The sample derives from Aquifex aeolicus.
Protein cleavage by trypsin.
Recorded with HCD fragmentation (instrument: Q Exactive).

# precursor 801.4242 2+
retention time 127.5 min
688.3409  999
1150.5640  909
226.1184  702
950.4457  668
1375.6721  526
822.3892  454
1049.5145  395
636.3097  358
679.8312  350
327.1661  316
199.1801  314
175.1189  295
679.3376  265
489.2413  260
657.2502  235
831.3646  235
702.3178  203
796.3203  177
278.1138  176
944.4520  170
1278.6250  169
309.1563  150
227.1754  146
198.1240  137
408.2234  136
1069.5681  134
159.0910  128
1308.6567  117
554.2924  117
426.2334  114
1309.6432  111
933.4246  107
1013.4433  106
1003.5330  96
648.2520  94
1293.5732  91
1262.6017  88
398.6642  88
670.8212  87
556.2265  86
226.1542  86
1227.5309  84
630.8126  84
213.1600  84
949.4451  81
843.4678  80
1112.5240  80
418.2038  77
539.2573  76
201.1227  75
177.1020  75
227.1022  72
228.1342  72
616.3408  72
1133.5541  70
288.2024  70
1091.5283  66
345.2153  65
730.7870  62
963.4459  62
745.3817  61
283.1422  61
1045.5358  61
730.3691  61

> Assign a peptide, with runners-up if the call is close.
ILPQTVQWFAQDR
Certainty: 0.99

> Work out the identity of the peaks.
- 175.1189: y1
- 418.2038: y3
- 489.2413: y4
- 636.3097: y5
- 822.3892: y6
- 950.4457: y7
- 1049.5145: y8
- 1150.5640: y9
- 1278.6250: y10
- 1375.6721: y11
- 688.3409: y11++
- 227.1754: b2
- 933.4246: y7-NH3
- 630.8126: y10-H2O++
- 679.3376: y11-H2O++
- 679.8312: y11-NH3++
- 199.1801: a2
- 198.1240: int. PQ-CO
- 201.1227: int. TV
- 226.1184: int. PQ
- 228.1342: int. VQ
- 309.1563: int. PQT-H2O
- 327.1661: int. PQT
- 426.2334: int. PQTV
- 554.2924: int. PQTVQ
- 159.0910: Imm-W

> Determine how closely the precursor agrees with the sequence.
Expected m/z 801.4254; deviation -1.5 ppm.